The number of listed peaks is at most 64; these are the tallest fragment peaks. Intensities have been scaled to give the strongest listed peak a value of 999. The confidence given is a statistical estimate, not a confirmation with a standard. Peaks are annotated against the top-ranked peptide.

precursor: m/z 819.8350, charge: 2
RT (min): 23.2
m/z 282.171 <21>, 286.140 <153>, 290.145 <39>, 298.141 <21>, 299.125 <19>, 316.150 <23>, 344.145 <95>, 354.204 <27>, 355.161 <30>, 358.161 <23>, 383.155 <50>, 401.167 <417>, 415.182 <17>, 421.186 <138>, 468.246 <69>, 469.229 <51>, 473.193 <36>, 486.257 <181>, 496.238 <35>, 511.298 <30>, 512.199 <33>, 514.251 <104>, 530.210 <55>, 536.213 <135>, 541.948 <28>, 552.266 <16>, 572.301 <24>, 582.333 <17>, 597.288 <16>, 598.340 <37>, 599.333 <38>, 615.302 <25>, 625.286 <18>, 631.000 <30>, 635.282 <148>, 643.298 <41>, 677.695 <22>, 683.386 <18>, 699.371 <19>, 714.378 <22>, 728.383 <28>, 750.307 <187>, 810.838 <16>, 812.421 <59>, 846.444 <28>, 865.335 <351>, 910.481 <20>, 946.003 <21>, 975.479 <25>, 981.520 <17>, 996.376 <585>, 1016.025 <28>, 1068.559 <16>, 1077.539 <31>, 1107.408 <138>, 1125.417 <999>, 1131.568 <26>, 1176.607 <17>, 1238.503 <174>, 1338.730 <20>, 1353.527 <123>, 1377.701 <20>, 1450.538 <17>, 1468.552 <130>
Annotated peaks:
| m/z | ion |
|---|---|
| 290.145 | y2 |
| 421.186 | y3 |
| 536.213 | y4 |
| 635.282 | y5 |
| 750.307 | y6 |
| 865.335 | y7 |
| 996.376 | y8 |
| 1125.417 | y9 |
| 1238.503 | y10 |
| 1353.527 | y11 |
| 1468.552 | y12 |
| 286.140 | b3 |
| 401.167 | b4 |
| 514.251 | b5 |
| 643.298 | b6 |
| 1107.408 | y9-H2O |
| 1450.538 | y12-H2O |
| 383.155 | b4-H2O |
| 496.238 | b5-H2O |
| 625.286 | b6-H2O |
| 486.257 | a5 |
| 615.302 | a6 |
| 344.145 | LDD internal |
| 358.161 | DIE internal |
Peptide call: GLDDIEMDDVDMDR, probability 99%
Modified residues: none
Chemical formula: C64H103N17O29S2
Monoisotopic mass: 1637.6549 Da
Error: +0.3 ppm
Explained intensity: 80%
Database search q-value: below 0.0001
Measured neutral mass: 1637.655 Da
Order taken from the database: G1-L2, D13-R14
Likely interfering peptide: RGQGPETTIVHHAAPAPVAASVGVEYTAPAAPR (4+), giving y5 511.298, y6 582.333, y7 683.386, y8 846.444, b11 1176.607

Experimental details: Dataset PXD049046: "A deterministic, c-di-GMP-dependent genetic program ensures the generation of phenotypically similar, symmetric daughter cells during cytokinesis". Organism(s): Myxococcus xanthus. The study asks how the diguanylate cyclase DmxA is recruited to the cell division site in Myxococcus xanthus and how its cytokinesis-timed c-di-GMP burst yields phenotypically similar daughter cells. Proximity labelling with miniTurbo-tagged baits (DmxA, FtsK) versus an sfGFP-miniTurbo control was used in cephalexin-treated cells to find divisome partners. The protease here was trypsin. Fragmentation by HCD; spectra measured on Orbitrap Exploris 480.